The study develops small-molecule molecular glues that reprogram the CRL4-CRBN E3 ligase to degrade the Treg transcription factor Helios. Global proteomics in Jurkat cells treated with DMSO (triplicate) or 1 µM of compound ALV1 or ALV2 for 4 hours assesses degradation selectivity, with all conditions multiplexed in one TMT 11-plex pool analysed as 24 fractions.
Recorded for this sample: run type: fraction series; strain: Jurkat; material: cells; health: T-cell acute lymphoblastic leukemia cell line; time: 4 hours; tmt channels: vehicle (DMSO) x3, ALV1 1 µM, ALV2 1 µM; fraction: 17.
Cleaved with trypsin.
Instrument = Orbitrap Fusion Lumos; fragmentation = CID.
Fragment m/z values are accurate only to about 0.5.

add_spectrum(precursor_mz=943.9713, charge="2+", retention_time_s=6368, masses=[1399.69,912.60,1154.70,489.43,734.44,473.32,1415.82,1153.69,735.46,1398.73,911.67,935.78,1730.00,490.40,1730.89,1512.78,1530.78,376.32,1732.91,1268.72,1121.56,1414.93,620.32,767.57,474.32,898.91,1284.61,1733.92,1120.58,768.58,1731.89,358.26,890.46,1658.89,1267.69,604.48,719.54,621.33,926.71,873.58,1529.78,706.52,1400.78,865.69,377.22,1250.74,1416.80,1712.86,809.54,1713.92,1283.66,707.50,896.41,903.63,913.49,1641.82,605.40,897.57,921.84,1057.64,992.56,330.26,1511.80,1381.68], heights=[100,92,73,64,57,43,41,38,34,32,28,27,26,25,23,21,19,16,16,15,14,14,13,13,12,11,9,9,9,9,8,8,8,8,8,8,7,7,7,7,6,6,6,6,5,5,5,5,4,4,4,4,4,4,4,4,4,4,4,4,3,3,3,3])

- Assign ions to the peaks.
  376.32: y1; 489.43: y2; 604.48: y3; 767.57: y4; 896.41: y5; 1153.69: y7; 1267.69: y8; 1414.93: y9; 1529.78: y10; 358.26: b1; 473.32: b2; 620.32: b3; 734.44: b4; 1120.58: b7; 1283.66: b8; 1398.73: b9; 1250.74: y8-NH3; 1512.78: y10-NH3; 1381.68: b9-NH3; 330.26: a1; 706.52: a4; 377.22: y1 13C; 474.32: b2 13C; 490.40: y2 13C; 605.40: y3 13C; 621.33: b3 13C; 735.46: b4 13C

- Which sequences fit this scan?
  (+229.16)-QDFNPC(+57.02)EYDLK(+229.16) - very high